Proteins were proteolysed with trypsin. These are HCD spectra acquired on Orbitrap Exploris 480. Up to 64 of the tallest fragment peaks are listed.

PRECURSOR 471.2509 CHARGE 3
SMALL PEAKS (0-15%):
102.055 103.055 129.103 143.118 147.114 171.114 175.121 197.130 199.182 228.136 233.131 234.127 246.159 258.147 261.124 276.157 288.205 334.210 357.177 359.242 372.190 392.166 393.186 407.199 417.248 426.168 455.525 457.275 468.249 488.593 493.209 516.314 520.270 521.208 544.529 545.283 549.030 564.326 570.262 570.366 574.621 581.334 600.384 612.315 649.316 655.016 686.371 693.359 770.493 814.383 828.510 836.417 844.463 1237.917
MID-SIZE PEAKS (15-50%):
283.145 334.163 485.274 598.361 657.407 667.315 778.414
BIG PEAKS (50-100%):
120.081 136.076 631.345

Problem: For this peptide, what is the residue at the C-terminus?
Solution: Lysine, i.e. K.

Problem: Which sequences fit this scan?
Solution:
1. KENLLFPYMEK (confidence 99%)

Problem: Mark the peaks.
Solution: 147.114 -> y1; 276.157 -> y2; 407.199 -> y3; 570.262 -> y4; 667.315 -> y5; 334.163 -> y5 2+; 814.383 -> y6; 258.147 -> b2; 372.190 -> b3; 485.274 -> b4; 598.361 -> b5; 129.103 -> y1-H2O; 468.249 -> b4-NH3; 581.334 -> b5-NH3; 570.366 -> a5; 228.136 -> int(NL); 233.131 -> int(PY-CO); 261.124 -> int(PY); 357.177 -> int(ENL); 392.166 -> int(PYM); 521.208 -> int(PYME); 102.055 -> E immonium; 120.081 -> F immonium; 136.076 -> Y immonium
Another precursor seems to contribute: GLIGQIIAR, 2+, precursor 470.80. Ions: 171.114 -> b2; 175.121 -> y1; 246.159 -> y2; 359.242 -> y3; 600.384 -> y5; 657.407 -> y6; 770.493 -> y7